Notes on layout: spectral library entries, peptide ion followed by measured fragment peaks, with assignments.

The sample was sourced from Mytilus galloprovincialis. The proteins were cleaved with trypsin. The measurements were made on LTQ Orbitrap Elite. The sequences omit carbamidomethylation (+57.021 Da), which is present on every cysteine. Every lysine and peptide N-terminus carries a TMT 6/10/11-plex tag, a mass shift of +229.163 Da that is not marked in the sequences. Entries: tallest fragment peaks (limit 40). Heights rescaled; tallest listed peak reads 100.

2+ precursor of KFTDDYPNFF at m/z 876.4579
110.071=5
120.081=25 [imm F]
136.076=8 [imm Y]
166.087=3 [y1]
184.108=4
188.160=2
212.103=21
230.170=26 [cleaved tag]
234.124=7
251.248=26
253.242=26
253.255=23
255.261=23
257.255=20
257.268=20
259.262=26
261.269=23
301.187=3
313.155=3 [y2]
314.150=5
333.156=5
359.173=3 [internal PNF]
430.303=2
532.803=3
559.433=4 [a1]
587.429=10 [b1]
600.392=2
706.501=2 [a2]
792.445=2
795.456=3
865.614=3
907.468=8
910.484=11
950.572=19 [b4]
993.619=15
1043.538=3
1065.600=100 [b5]
1200.667=11 [a6]
1228.661=9 [b6]
1325.713=4 [b7]
Conf.: 0.99

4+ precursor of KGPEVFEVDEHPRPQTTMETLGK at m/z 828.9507
110.071=26 [imm H]
230.170=78 [cleaved tag]
253.241=100
253.253=54
255.247=94
255.260=88
257.267=65
259.273=77
261.267=78
376.275=14 [y1]
433.296=40 [y2]
546.379=16 [y3]
555.353=8
587.426=15 [b1]
647.428=19 [y4]
700.379=9
776.467=9 [y5]
842.546=29 [a4]
870.536=64 [b4]
941.611=30 [a5]
959.549=15
969.603=28 [b5]
1008.554=7 [y7]
1053.897=7
1109.598=9 [y8]
1217.718=8 [a7]
1245.712=45 [b7]
1334.712=20 [y10]
1432.731=8
1459.795=54 [b9]
1501.791=11
1570.799=11
1587.854=28 [y12]
1588.843=36 [b10]
1724.922=23 [y13]
1853.964=25 [y14]
1968.993=13 [y15]
2344.147=12 [y18]
2726.328=10 [y22]
3155.622=22
Conf.: 0.99

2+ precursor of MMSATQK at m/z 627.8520
132.142=3
173.150=3
175.119=2
186.153=3
188.160=10
230.170=85 [cleaved tag]
248.181=15
253.242=60
253.254=60
255.249=69
255.261=72
259.262=84
259.274=80
261.268=100
333.216=13 [a1]
351.312=7
361.211=20 [b1]
376.276=12 [y1]
445.807=3
464.255=4 [a2]
492.250=13 [b2]
504.334=8 [y2]
551.288=3 [a3]
579.284=11 [b3]
605.382=9 [y3]
622.325=4 [a4]
650.321=9 [b4]
676.414=3 [y4]
723.369=4 [a5]
733.354=3 [b5-H2O]
751.364=6 [b5]
763.452=10 [y5]
879.416=5
894.493=7 [y6]
897.434=3
1080.550=2
1096.565=14
1099.574=18
1107.699=3
1136.232=2
Conf.: 0.99